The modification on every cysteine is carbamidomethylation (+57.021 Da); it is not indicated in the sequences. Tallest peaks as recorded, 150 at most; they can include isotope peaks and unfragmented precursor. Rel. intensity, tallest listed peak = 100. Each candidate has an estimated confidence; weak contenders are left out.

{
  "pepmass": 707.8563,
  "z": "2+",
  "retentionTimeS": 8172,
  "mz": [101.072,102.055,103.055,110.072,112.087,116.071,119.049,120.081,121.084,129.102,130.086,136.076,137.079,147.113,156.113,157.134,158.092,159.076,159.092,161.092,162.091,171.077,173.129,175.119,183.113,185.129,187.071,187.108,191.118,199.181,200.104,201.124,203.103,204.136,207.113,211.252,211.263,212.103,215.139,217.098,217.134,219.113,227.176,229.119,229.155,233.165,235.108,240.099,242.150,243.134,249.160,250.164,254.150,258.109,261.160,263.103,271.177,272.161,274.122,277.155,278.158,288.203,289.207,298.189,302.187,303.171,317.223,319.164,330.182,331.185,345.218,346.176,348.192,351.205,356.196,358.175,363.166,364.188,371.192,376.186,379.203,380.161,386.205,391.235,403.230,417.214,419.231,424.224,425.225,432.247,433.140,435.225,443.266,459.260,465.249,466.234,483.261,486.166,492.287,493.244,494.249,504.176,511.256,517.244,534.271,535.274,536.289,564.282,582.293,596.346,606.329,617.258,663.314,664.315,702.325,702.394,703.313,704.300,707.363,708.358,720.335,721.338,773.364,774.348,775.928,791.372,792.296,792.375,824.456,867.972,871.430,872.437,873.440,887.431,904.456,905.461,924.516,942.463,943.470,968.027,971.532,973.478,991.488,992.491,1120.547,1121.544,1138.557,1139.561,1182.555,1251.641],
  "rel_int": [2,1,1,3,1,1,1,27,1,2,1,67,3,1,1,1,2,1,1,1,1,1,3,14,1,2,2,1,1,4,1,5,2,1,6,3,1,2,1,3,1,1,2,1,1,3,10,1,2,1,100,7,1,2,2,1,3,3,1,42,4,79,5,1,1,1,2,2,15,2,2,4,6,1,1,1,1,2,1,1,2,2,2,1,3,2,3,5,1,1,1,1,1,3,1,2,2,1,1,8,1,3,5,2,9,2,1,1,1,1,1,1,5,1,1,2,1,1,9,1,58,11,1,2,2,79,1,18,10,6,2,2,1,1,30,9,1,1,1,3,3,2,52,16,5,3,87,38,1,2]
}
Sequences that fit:
  YIFSLAGEMDIR: 99%
Modified residues: none
Chemical formula: C64H99N15O19S
Precursor mass error: +1.3 ppm
Protein: Alpha-2-macroglobulin-like protein 1 (A2ML1, A8K2U0)
Taxon: Homo sapiens
Observed mass: 1413.698 Da
Fragment assignments: 102.055 -> immonium E, 112.087 -> immonium R-NH3, 120.081 -> immonium F, 121.084 -> immonium F isotope, 136.076 -> immonium Y, 137.079 -> immonium Y isotope, 157.134 -> LA-CO internal, 158.092 -> y1-NH3, 159.076 -> GE-CO internal, 173.129 -> SL-CO internal, 175.119 -> y1, 183.113 -> SL-H2O internal, 185.129 -> LA internal, 187.071 -> GE internal, 201.124 -> SL internal, 207.113 -> FS-CO internal, 217.098 -> FS-H2O internal, 229.119 -> DI internal, 233.165 -> IF-CO internal, 235.108 -> FS internal, 240.099 -> AGE-H2O internal, 242.150 -> LAG internal, 249.160 -> a2, 250.164 -> a2 isotope, 254.150 -> SLA-H2O internal, 258.109 -> AGE internal, 261.160 -> IF internal, 271.177 -> y2-NH3, 272.161 -> SLA internal, 277.155 -> b2, 278.158 -> b2 isotope, 288.203 -> y2, 289.207 -> y2 isotope, 330.182 -> IFS-H2O internal, 331.185 -> IFS-H2O internal isotope, 348.192 -> IFS internal, 371.192 -> LAGE internal, 386.205 -> y3-NH3, 403.230 -> y3, 419.231 -> FSLA internal, 424.224 -> b3, 425.225 -> b3 isotope, 433.140 -> GEMD internal, 483.261 -> a4, 493.244 -> b4-H2O, 494.249 -> b4-H2O isotope, 511.256 -> b4, 517.244 -> y4-NH3, 534.271 -> y4, 535.274 -> y4 isotope, 606.329 -> b5-H2O, 663.314 -> y5, 664.315 -> y5 isotope, 702.325 -> y6-H2O, 703.313 -> y6-NH3, 720.335 -> y6, 721.338 -> y6 isotope, 773.364 -> y7-H2O, 774.348 -> y7-NH3, 791.372 -> y7, 792.375 -> y7 isotope, 887.431 -> y8-NH3, 904.456 -> y8, 905.461 -> y8 isotope, 973.478 -> y9-H2O, 991.488 -> y9, 992.491 -> y9 isotope, 1120.547 -> y10-H2O, 1121.544 -> y10-H2O isotope, 1138.557 -> y10, 1139.561 -> y10 isotope, 1251.641 -> y11

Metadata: Origin (species): Homo sapiens. Recorded for this sample: material: stimulated saliva; extract: LysC and trypsin digest; method: nano-LC C18 reversed phase, Q Exactive HF, top12 DDA HCD. Tandem mass spectra were obtained by HCD.